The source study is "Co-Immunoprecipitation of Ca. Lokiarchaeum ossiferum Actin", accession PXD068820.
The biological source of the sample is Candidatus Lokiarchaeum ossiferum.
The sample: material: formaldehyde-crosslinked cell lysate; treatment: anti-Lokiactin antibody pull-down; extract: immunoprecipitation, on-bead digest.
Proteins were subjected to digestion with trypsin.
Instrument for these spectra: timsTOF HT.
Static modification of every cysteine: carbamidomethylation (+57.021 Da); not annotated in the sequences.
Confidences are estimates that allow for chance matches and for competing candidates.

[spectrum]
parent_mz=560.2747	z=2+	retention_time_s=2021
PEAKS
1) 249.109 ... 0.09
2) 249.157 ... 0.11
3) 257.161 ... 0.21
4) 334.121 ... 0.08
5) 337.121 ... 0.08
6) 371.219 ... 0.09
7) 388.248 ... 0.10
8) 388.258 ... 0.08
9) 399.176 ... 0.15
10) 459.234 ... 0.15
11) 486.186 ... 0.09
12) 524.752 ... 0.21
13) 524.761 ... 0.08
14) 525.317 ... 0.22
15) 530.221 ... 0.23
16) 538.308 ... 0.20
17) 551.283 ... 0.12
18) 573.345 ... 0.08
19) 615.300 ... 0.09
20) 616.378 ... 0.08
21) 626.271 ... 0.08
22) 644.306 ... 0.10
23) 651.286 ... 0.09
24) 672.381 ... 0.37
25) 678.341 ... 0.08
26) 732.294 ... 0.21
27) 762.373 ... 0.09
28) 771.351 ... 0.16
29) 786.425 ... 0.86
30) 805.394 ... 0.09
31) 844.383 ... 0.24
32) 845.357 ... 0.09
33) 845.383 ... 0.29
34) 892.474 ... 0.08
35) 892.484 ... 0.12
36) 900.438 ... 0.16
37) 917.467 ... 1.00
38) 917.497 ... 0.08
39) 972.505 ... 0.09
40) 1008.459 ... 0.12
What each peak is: 257.161 = y2-H2O | 334.121 = b3 | 388.258 = y3 | 399.176 = int. NFH | 459.234 = y7²⁺ | 524.761 = y8²⁺ | 525.317 = y4 | 530.221 = int. MNFH | 672.381 = y5 | 732.294 = b6 | 786.425 = y6 | 845.383 = b7 | 900.438 = y7-NH3 | 917.467 = y7
Proposed sequence: AMMNFHIQK
Estimated probability: 0.99
Also possible: nothing close
Modified residues: none
Molecular formula: C49H78N14O12S2
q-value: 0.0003
Organism: Candidatus Lokiarchaeum
Neutral mass: 1118.535 Da
Order not fixed by the main ion series: Q8-K9